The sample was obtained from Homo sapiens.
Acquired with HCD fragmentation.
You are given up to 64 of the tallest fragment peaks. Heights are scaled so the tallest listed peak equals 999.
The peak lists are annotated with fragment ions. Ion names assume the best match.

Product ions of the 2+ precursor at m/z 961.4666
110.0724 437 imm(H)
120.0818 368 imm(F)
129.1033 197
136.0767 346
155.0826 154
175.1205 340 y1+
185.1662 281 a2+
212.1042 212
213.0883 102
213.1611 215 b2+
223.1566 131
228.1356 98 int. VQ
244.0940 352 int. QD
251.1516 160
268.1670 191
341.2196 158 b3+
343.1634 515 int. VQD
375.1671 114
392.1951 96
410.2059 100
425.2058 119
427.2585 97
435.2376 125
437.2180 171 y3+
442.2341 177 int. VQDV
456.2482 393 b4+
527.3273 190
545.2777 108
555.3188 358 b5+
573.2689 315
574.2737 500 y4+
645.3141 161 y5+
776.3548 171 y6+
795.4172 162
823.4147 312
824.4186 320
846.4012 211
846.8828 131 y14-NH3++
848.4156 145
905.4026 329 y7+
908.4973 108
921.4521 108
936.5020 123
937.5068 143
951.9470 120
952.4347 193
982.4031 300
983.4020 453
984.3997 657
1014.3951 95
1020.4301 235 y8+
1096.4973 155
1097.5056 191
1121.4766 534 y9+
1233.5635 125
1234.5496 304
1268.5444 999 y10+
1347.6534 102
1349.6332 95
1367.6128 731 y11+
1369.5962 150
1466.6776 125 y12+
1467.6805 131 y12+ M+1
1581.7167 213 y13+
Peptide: LVQDVVFTDEMAHFDR (confidence 99%)
Modifications: none; Calculated mass: 1920.9040 Da; Bond coverage: 13 of 15; Taxon: Homo sapiens